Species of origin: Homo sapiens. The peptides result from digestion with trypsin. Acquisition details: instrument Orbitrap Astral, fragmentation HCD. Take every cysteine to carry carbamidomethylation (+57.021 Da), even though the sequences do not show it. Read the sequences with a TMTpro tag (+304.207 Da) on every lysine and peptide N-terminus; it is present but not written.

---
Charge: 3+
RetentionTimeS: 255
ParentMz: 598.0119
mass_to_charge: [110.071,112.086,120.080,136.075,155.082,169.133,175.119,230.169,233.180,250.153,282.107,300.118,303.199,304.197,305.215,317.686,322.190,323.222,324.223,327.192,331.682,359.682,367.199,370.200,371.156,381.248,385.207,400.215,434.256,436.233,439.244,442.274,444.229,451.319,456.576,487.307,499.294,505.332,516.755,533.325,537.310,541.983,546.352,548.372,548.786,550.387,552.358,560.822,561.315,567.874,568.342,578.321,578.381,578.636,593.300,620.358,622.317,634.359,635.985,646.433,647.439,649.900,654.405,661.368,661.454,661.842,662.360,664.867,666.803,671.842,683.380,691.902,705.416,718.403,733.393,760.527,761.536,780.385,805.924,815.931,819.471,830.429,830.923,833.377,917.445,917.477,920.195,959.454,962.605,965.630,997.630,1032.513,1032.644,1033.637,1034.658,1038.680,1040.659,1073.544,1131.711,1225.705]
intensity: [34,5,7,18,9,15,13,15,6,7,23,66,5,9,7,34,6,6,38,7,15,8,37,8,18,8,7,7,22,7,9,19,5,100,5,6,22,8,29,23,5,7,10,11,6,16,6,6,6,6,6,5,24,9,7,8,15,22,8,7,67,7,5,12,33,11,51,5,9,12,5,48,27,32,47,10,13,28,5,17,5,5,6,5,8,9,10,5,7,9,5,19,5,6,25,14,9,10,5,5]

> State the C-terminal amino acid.
That is lysine (K).

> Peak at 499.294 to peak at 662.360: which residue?
The gap equals 163.066 and corresponds to tyrosine (Y), which has a residue mass of 163.063.

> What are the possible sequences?
HGYAPSDLPVK, probability 99%

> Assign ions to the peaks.
110.071 imm. H | 136.075 imm. Y | 250.153 b2++ | 282.107 int(PSD-H2O) | 300.118 int(PSD) | 305.215 tag ion | 324.223 y3++ | 331.682 b3++ | 367.199 b4++ | 371.156 int(APSD) | 442.274 b1 | 451.319 y1 | 499.294 b2 | 516.755 b7++ | 550.387 y2 | 634.359 a3 | 647.439 y3 | 662.360 b3 | 733.393 b4 | 760.527 y4 | 917.477 b6 | 1032.513 b7